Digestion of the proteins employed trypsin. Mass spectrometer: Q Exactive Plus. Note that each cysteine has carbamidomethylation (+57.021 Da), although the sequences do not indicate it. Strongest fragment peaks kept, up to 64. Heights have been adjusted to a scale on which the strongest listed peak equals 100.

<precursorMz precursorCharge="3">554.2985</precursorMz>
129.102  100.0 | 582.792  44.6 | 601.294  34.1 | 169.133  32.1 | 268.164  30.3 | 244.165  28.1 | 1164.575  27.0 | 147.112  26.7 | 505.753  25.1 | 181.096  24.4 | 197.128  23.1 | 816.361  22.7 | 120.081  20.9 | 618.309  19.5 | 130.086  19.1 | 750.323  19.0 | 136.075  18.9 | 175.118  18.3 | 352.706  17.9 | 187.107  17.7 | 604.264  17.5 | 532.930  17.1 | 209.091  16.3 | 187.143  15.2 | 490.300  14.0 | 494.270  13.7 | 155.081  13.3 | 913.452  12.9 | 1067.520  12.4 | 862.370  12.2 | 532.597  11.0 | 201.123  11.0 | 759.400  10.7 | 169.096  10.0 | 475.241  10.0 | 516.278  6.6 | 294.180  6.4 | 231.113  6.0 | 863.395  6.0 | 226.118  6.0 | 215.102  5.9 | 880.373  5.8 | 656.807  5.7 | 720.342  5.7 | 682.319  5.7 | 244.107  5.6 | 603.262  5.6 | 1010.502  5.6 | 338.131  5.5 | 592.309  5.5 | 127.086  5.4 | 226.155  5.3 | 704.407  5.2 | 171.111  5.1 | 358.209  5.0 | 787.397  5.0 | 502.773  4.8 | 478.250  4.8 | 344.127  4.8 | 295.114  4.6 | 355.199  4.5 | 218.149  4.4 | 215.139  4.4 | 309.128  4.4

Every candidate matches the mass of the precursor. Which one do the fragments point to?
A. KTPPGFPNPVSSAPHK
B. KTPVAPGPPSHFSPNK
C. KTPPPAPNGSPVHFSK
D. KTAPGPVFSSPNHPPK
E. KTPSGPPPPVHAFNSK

Candidate B. Per candidate, the matched b and y ions number 1 for A, 10 for B, 1 for C, 6 for D and 1 for E.

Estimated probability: 95%
Assigned peaks: immonium F 120.081; y1-H2O 129.102; y1-NH3 130.086; y1 147.112; int(APG) 226.118; int(PVA) 268.164; y3 358.209; y9 2+ 505.753; y11 2+ 582.792; y5 592.309; y12 2+ 618.309; y8 913.452; y9 1010.502; y10 1067.520; y11 1164.575